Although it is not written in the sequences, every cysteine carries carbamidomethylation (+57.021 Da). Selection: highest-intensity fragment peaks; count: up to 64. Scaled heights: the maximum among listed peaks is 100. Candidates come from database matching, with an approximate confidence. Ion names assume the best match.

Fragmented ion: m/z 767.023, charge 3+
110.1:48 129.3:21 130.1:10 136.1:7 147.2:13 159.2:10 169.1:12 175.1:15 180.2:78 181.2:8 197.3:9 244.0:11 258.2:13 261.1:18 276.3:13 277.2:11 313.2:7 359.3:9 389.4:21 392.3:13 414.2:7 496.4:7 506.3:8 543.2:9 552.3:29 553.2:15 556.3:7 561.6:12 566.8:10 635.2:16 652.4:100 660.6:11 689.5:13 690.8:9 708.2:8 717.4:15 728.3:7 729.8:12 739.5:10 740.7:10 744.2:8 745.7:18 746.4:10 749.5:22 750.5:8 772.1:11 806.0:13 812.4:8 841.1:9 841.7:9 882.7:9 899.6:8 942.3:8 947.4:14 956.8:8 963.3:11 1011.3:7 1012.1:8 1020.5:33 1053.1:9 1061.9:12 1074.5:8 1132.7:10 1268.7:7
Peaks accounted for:
- 147.2: y1+
- 276.3: y2+
- 389.4: y3+
- 552.3: y4+
- 689.5: y5+
- 1074.5: y9+
- 359.3: y9+++
- 566.8: y10++
- 1268.7: y11+
- 635.2: y11++
- 841.1: y14++
- 963.3: y16++
- 261.1: b2+
- 749.5: b13++
- 806.0: b14++
- 258.2: y2-H2O+
- 899.6: y7-NH3+
- 1011.3: y17-H2O++
- 728.3: a6+
- 110.1: imm H
- 136.1: imm Y
Peptide: IM[Oxidation]NDEHFQHGGTNIHYLEK - confident
Modified residues: oxidation on M2
Molecular formula: C100H147N29O32S
Explained intensity: 33%
Backbone bonds with an ion: 12 of 18
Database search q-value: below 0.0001
Observed mass: 2298.047 Da

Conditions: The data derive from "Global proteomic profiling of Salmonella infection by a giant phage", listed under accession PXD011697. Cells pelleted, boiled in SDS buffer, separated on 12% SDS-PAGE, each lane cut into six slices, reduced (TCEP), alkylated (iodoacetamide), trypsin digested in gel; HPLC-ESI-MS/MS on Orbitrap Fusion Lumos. The sample: organism: Salmonella enterica serovar Typhimurium; material: cells; medium: M9CA medium with glucose. Proteins were cut into peptides with trypsin. Acquisition was done on Orbitrap Fusion Lumos. Fragment m/z values are accurate only to about 0.5.